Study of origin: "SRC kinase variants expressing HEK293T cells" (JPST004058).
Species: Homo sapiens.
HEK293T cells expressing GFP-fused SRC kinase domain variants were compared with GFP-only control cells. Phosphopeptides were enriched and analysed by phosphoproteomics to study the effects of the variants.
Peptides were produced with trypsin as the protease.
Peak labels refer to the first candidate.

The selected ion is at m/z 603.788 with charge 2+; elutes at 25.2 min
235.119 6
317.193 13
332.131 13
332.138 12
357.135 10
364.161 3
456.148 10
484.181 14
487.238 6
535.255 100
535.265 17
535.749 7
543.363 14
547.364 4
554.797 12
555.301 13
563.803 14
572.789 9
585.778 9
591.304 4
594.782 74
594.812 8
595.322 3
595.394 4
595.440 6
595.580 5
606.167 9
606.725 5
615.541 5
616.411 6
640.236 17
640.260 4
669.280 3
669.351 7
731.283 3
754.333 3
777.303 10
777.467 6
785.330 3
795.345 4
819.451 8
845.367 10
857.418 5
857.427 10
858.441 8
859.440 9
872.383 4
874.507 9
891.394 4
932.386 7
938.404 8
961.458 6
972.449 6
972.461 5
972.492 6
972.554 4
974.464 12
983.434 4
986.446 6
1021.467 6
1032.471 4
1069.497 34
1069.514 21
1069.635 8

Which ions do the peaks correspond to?
317.193	y3
543.363	y5
857.427	y7
972.461	y8
1069.514	y9
535.255	y9^2
235.119	b2
777.303	b6
1032.471	b9
332.138	b3-H2O
872.383	b7-H2O
554.797	p-H3PO4^2
594.782	p-H2O^2
640.236	internal-PDY(+79.97)AI
555.301	p-H3PO4^2 M+1

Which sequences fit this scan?
HPDY(+79.97)AILAAR
Estimated probability: 99%

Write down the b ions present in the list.
b2, b6 and b9.